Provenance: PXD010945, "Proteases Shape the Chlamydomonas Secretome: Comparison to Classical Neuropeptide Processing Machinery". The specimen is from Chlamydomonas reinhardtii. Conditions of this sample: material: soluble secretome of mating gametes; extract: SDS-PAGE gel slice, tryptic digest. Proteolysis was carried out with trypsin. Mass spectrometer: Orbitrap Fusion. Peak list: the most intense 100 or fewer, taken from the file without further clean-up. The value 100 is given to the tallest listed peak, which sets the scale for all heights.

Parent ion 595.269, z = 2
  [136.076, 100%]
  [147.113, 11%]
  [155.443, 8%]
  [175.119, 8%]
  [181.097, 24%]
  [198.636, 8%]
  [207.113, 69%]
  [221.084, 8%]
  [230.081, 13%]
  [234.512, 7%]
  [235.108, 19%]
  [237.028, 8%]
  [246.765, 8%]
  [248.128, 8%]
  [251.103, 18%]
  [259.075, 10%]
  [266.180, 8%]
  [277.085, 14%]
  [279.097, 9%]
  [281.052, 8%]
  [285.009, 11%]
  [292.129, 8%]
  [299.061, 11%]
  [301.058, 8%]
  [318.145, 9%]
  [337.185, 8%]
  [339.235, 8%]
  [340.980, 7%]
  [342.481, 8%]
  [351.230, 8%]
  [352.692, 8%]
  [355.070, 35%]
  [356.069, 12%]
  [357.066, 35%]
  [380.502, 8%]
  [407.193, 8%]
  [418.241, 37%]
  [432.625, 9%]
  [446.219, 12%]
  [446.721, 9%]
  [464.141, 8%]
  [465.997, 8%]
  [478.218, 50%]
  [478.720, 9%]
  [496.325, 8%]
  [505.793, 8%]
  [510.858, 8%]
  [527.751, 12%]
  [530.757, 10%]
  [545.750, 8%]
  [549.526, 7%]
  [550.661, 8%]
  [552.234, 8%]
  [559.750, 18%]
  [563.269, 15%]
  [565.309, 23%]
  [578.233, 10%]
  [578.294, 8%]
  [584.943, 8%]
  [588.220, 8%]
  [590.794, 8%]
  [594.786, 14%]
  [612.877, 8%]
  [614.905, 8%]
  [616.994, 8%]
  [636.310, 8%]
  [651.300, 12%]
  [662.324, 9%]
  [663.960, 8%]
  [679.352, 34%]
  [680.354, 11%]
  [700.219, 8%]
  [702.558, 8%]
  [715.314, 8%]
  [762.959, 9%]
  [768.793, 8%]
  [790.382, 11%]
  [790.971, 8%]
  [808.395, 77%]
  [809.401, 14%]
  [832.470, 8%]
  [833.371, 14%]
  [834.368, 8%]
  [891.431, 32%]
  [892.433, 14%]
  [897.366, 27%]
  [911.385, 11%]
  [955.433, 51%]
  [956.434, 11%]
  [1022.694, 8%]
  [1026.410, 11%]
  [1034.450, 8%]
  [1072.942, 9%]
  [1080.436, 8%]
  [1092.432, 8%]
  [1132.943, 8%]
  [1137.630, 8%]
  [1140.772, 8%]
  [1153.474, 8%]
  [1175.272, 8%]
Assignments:
imm. Y: 136.076
y1+: 175.119
a2+: 207.113
b2+: 235.108
FGS internal: 292.129
b3-CH4SO+: 318.145
y4+: 418.241
y8-CH4SO++: 446.219
y8-CH4SO++ isotope: 446.721
y8++: 478.218
y8++ isotope: 478.720
y9-CH4SO++: 527.751
y9++: 559.750
prec-CH4SO++: 563.269
y5+: 565.309
y6-NH3+: 662.324
y6+: 679.352
y6+ isotope: 680.354
y7-H2O+: 790.382
y7+: 808.395
y7+ isotope: 809.401
y8-CH4SO+: 891.431
y8-CH4SO+ isotope: 892.433
y8+: 955.433
y8+ isotope: 956.434
Assignment: AYM[Oxidation]ENFGSVR (0.99)
Modifications: oxidation on M3; Formula: C51H76N14O17S; Calculated monoisotopic mass: 1188.5234 Da; Explained intensity: 47%; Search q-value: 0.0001; Protein's organism: Chlamydomonas reinhardtii